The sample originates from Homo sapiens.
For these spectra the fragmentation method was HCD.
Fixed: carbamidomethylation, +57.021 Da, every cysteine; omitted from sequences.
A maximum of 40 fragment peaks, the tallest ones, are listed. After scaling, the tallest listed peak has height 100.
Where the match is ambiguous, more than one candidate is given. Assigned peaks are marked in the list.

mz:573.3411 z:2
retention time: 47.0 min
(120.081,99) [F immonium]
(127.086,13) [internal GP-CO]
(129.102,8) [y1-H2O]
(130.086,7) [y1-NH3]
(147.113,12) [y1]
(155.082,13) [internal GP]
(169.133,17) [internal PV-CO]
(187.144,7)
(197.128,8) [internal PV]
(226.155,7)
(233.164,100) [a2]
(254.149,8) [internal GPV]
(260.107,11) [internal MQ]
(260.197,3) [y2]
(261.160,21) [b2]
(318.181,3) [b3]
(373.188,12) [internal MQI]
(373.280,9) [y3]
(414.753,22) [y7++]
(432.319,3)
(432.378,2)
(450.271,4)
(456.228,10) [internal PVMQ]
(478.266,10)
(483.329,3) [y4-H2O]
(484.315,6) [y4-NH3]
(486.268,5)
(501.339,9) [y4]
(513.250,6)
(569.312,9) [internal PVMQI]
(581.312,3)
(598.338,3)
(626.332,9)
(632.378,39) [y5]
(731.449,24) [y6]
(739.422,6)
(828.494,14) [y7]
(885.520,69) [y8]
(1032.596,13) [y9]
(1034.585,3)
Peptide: IFGPVMQILK (99%)
Modified residues: none
Molecular formula: C55H92N12O12S
Precursor error: -0.2 ppm
Intensity explained: 89%
Neutral mass: 1144.668 Da
Order not fixed by the main ion series: none